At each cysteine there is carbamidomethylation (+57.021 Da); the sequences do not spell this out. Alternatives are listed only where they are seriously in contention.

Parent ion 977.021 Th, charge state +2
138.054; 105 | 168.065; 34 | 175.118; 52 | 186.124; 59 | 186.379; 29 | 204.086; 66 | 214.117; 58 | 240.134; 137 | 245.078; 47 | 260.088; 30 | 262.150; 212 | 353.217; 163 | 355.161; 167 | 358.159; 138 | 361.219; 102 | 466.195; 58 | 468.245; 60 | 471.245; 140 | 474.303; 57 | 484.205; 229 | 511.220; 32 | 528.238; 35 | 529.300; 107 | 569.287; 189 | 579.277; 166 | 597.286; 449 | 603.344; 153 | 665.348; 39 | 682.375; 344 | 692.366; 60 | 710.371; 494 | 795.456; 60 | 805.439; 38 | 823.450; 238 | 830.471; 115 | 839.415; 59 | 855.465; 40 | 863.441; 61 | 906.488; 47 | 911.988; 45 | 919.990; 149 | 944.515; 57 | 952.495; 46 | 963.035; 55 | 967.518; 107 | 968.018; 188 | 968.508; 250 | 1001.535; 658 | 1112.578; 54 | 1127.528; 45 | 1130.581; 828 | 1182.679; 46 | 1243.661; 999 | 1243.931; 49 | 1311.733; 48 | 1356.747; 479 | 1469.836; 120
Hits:
1) (pyro)-QKDELIIEGNNIELVSR (prob. 0.99)
PTMs: cyclisation to pyroglutamate on the N-terminus
Theoretical neutral mass: 1952.0215 Da
Bond coverage: 14 of 16
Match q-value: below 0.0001
Protein: Large ribosomal subunit protein uL6 (NEZAVI_LOCUS15330, A0A9P0MZ24)
Stretches of unproven order: Q1-K2, N11-I12
What each peak is:
y1: 175.12
y2: 262.15
y3: 361.22
y4: 474.30
y5: 603.34
y7: 830.47
y8: 944.52
y9: 1001.54
y10: 1130.58
y11: 1243.66
y12: 1356.75
y13: 1469.84
b2: 240.13
b3: 355.16
b4: 484.21
b5: 597.29
b6: 710.37
b7: 823.45
b8: 952.50
b4-H2O: 466.20
b5-H2O: 579.28
b6-H2O: 692.37
b7-H2O: 805.44
a5: 569.29
a6: 682.38
a7: 795.46
precursor-H2O++: 968.02
precursor-NH3++: 968.51
int DE: 245.08
int DEL: 358.16
int DELI: 471.25

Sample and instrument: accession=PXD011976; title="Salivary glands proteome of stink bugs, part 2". The sample material stems from Nezara viridula. Sample conditions: material: salivary glands; sex and stage: mature female; extract: soluble protein extract, trypsin digest. Digestion protease: trypsin. Acquisition instrument: Q Exactive Plus.